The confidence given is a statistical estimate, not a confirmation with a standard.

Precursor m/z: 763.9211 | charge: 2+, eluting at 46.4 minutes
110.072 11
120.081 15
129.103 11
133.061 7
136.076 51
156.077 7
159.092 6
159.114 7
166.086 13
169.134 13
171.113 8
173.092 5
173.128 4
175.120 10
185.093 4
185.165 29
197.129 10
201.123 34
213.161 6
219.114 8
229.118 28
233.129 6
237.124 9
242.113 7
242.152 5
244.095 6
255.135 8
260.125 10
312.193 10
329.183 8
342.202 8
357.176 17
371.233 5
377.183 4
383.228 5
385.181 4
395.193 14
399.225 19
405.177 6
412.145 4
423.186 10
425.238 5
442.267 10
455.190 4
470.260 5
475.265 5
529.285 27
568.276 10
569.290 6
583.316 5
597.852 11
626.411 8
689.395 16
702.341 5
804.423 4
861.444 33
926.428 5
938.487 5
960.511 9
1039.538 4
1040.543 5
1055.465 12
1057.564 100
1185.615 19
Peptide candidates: {"DILGAPVGDTLTQAR": "90%"}
Modified residues: none | Chemical formula: C65H111N19O23 | Calculated monoisotopic mass: 1525.8100 Da | Mass error: +11.5 ppm | Intensity explained: 48% | Order not fixed by the main ion series: D1-I2, T10-L11, T12-A14
Fragment matches: 169.13: int PV-CO | 171.11: int LG | 175.12: y1 | 197.13: int PV | 201.12: a2 | 229.12: b2 | 242.15: int LGA | 342.20: b3 | 399.23: b4 | 442.27: a5 | 470.26: b5 | 475.27: y4 | 529.29: y10++ | 689.40: y6 | 804.42: y7 | 861.44: y8 | 960.51: y9 | 1040.54: y10-NH3 | 1057.56: y10 | 1185.62: y12

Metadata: The peptides result from digestion with trypsin. Peptides were fragmented with HCD and the spectra were recorded on Q Exactive.